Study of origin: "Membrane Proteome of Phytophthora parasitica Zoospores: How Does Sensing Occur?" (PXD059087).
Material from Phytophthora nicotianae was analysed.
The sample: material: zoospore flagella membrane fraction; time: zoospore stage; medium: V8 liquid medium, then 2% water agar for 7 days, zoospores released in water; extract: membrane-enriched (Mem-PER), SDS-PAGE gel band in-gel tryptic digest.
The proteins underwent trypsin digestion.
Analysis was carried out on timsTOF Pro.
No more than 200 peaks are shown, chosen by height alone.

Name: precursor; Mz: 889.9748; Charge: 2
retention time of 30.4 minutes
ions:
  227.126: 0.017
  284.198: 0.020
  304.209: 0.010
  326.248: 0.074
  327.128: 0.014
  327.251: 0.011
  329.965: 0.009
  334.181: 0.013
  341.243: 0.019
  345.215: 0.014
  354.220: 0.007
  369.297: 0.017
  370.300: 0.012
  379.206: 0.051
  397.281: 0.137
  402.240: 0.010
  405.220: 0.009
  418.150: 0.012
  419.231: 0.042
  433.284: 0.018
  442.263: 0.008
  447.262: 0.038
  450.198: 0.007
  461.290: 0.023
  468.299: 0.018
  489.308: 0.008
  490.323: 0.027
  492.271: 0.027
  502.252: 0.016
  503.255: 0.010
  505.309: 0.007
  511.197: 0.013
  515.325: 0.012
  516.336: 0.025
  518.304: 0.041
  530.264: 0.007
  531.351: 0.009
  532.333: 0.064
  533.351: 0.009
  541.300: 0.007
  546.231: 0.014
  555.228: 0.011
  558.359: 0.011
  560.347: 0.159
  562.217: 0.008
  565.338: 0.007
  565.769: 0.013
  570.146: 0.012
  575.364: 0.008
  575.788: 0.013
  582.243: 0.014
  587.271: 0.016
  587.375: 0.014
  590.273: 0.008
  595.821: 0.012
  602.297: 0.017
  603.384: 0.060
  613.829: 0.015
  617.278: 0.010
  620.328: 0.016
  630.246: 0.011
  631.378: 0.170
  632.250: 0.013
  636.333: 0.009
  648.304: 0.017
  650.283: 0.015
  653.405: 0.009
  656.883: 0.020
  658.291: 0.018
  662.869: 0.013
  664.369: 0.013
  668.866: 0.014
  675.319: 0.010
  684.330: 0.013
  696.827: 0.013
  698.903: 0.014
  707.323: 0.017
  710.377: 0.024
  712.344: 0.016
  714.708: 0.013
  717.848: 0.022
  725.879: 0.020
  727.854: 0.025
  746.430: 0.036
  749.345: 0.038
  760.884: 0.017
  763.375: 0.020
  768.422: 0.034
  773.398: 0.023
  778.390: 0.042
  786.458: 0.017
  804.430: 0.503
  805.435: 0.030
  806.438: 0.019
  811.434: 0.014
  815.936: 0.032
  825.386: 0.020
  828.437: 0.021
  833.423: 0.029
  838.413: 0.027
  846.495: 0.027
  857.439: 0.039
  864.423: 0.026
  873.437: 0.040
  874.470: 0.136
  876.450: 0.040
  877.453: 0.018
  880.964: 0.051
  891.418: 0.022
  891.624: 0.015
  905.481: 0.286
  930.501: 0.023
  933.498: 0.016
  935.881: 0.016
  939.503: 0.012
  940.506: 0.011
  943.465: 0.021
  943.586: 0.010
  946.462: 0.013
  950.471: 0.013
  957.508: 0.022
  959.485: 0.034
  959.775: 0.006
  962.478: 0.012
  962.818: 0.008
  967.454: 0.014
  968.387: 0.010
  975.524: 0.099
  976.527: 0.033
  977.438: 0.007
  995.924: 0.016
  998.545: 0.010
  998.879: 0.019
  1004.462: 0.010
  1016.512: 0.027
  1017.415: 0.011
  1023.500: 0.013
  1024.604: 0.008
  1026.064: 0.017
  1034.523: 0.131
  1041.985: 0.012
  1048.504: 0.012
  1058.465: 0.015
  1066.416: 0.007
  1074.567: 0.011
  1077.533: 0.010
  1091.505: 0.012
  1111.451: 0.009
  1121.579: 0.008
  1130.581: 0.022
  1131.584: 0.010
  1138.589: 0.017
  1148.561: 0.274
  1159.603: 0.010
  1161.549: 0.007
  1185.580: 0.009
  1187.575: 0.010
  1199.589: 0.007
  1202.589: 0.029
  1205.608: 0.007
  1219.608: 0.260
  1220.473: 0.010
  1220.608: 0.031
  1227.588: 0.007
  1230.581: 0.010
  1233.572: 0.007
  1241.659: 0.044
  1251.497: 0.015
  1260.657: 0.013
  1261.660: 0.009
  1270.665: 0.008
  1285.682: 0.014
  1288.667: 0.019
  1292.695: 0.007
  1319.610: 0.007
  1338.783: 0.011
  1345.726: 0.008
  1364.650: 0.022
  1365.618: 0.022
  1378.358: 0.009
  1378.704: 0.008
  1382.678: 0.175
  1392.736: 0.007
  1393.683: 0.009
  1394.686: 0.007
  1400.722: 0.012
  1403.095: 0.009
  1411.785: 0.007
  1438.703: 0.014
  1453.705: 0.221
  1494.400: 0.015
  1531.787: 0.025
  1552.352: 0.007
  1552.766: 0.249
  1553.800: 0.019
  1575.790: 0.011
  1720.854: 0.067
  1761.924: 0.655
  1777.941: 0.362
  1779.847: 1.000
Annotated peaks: y3 +MTK 379.206; y7 804.430; y8 +T 905.481; y9 +E 1034.523; y10 +N 1148.561; y11 +A 1219.608; y12 +Y 1382.678; y13 +A 1453.705; y14 +V 1552.766; y15(2+) +I 833.423; b3 +LIV 326.248; b4 +A 397.281; b5 +Y 560.347; b6 +A 631.378; b8 +NE 874.470; b9 +T 975.524; b11 +PS 1159.603; b13 +QL 1400.722; b14 +M 1531.787; y9-H2O 1016.512; y11-NH3 1202.589; y12-H2O 1364.650; y12-NH3 1365.618; b8-NH3 857.439; b9-H2O 957.508; precursor-H2O(2+) 880.964; internal-IVA 284.198; internal-IVAY 447.262; b3 isotope 327.251; y7 isotope 805.435; y7 2nd isotope 806.438; b9 isotope 976.527; y11 isotope 1220.608
Leading candidate: LIVAYANETPSQLMTK (99%)
Modified residues: none
Elemental formula: C79H131N19O25S
Theoretical neutral mass: 1777.9284 Da
Precursor mass error: +3.7 ppm
Intensity explained: 42%
Backbone bonds with an ion: 12 of 15
Protein match: Cytochrome c1 (AM588_10007784, W2LCZ1)
Residues: 113-128
Species: Phytophthora nicotianae
Measured neutral mass: 1777.935 Da
Order not shown by the fragments: P10-S11, Q12-L13, T15-K16